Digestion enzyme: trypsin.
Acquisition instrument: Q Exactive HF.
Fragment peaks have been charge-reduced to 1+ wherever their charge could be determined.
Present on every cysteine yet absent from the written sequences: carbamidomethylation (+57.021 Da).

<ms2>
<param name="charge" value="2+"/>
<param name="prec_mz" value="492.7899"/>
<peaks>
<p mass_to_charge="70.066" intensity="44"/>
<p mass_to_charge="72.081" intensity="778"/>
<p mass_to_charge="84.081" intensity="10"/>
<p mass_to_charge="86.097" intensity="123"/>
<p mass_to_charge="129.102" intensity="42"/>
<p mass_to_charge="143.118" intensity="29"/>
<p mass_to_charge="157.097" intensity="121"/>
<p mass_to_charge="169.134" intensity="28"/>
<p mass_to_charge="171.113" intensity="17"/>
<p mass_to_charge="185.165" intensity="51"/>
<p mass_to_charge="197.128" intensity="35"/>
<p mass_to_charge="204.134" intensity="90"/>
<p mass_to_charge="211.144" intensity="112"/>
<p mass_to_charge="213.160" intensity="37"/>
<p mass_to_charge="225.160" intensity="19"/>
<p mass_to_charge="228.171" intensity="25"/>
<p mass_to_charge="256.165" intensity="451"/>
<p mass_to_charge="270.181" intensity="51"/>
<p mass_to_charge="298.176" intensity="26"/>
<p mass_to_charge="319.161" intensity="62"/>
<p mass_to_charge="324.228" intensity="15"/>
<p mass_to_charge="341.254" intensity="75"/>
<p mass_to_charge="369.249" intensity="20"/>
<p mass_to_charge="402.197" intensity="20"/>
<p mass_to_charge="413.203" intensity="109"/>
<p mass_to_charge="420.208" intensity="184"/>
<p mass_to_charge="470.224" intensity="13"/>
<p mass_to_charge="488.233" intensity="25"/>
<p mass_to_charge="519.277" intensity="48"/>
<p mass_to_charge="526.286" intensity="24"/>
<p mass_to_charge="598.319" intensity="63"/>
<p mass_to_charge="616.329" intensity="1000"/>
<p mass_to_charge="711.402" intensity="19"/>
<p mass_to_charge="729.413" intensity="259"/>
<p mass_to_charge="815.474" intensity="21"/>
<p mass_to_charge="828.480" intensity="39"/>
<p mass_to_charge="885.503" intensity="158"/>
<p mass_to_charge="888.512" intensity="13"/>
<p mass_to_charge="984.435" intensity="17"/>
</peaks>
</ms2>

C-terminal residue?
K, lysine.

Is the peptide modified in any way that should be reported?
Nope.

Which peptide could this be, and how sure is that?
VGVLPVTDGK
Est. probability: 99%

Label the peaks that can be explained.
616.33 (y6) | 72.08 (immonium V) | 256.17 (b3) | 729.41 (y7) | 420.21 (y4) | 885.50 (y9) | 86.10 (immonium L/I) | 157.10 (b2) | 211.14 (int. LP) | 413.20 (int. PVTD) | 204.13 (y2) | 341.25 (a4) | 598.32 (y6-H2O) | 319.16 (y3) | 185.17 (int. VL-CO) | 270.18 (int. GVL) | 519.28 (y5) | 70.07 (immonium P) | 129.10 (a2) | 828.48 (y8) | 213.16 (int. VL) | 197.13 (int. PV) | 169.13 (int. PV-CO) | 298.18 (int. PVT) | 228.17 (a3) | 402.20 (y4-H2O) | 369.25 (b4) | 711.40 (y7-H2O) | 470.22 (int. PVTDG) | 84.08 (immonium K-NH3)

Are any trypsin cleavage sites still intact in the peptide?
No.

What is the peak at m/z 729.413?
m/z 729.413 represents y7, namely the last 7 residues (LPVTDGK), charge 1+.

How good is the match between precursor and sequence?
The calculated value is m/z 492.7898, and the resulting error is +0.1 ppm.

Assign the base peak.
m/z 616.329 is labelled y6, which refers to the last 6 residues (PVTDGK), charge 1+.